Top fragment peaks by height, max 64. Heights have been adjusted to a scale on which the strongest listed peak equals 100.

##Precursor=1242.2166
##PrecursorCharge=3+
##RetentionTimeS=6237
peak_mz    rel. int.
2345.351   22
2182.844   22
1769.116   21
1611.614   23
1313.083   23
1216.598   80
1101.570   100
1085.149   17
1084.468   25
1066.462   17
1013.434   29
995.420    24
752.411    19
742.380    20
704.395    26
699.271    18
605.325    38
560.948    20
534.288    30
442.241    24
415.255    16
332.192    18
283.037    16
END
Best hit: AGC(+57.02)PPSENSIAPDNGPAADGADEDTVDPWNVATTNAK
Estimated confidence: probable
Matched intensity: 62%
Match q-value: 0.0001
Source protein: Tryptophan--tRNA ligase, cytoplasmic (WARS1, A0A671TUY3)
Residues: 66-102
Organism: Sparus aurata
Precursor neutral mass: 3723.628 Da
Ions assigned: y3 332.192; y5 534.288; y6 605.325; b7 699.271; y7 704.395; b10-H2O 995.420; b10 1013.434; b11-H2O 1066.462; b11 1084.468; y10 1101.570; y11 1216.598

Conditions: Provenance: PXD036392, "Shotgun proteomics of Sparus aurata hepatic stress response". The sample originates from Sparus aurata. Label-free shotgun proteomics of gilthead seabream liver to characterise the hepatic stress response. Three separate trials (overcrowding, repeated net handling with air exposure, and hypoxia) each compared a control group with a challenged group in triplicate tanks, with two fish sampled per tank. Conditions of this sample: material: liver; trial: net handling; time: 45 days. Digestion of the proteins employed trypsin. What were the spectra measured on? Q Exactive.